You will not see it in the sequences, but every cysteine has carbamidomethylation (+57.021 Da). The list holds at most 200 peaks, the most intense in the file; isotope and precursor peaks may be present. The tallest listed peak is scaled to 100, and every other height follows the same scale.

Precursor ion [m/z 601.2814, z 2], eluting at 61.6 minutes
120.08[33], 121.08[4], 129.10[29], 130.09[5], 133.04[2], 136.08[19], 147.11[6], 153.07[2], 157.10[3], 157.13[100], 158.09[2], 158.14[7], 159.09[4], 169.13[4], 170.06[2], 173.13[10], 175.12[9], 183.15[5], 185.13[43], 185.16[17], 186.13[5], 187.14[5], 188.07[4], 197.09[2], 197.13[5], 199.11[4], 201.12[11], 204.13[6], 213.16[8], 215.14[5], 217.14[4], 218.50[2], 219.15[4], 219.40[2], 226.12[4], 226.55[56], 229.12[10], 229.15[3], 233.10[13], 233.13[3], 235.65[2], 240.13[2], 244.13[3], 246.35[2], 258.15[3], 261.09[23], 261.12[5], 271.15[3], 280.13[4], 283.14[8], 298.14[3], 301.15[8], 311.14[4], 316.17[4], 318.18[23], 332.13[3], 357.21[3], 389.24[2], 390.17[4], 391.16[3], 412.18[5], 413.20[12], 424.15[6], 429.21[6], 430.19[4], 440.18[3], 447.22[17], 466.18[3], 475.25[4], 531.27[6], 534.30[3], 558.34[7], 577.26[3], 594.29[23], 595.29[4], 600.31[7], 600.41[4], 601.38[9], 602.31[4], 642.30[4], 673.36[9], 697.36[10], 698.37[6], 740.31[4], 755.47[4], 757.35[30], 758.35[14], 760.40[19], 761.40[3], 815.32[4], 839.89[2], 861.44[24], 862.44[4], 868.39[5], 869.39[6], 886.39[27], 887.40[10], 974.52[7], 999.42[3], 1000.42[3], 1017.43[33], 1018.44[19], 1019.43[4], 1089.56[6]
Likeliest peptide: AIMEYFENGK
Confidence: 99%
Alternatives: none found
Modified residues: none
Elemental formula: C54H80N12O17S
Calculated monoisotopic mass: 1200.5485 Da
Matched intensity: 58%
Bond coverage: 8 of 9
Protein match: CotH protein (Ferpe_1819, H9UEC7)
Location: 178-187
Taxon: Fervidobacterium pennivorans
Identified fragments:
- 147.11: y1
- 204.13: y2
- 318.18: y3
- 447.22: y4
- 594.29: y5
- 757.35: y6
- 886.39: y7
- 1017.43: y8
- 185.13: b2
- 316.17: b3
- 129.10: y1-H2O
- 130.09: y1-NH3
- 301.15: y3-NH3
- 429.21: y4-H2O
- 430.19: y4-NH3
- 577.26: y5-NH3
- 868.39: y7-H2O
- 999.42: y8-H2O
- 157.13: a2
- 233.10: int. ME-CO
- 261.09: int. ME
- 283.14: int. YF-CO
- 311.14: int. YF
- 424.15: int. MEY
- 440.18: int. EYF
- 120.08: imm(F)
- 136.08: imm(Y)
- 121.08: imm(F) 13C
- 158.14: a2 13C
- 595.29: y5 13C
- 758.35: y6 13C
- 869.39: y7-H2O 13C
- 887.40: y7 13C
- 1000.42: y8-H2O 13C
- 1018.44: y8 13C
- 1019.43: y8 13C2

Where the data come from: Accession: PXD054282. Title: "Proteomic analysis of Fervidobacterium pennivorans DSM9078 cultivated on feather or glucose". The sample derives from Fervidobacterium pennivorans DSM 9078. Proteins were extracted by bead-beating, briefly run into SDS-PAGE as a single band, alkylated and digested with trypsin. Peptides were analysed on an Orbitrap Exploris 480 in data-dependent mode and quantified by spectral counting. Conditions of this sample: strain: DSM 9078; genome: CP003260. Proteins were digested with trypsin. Mass spectrometer used: Orbitrap Exploris 480.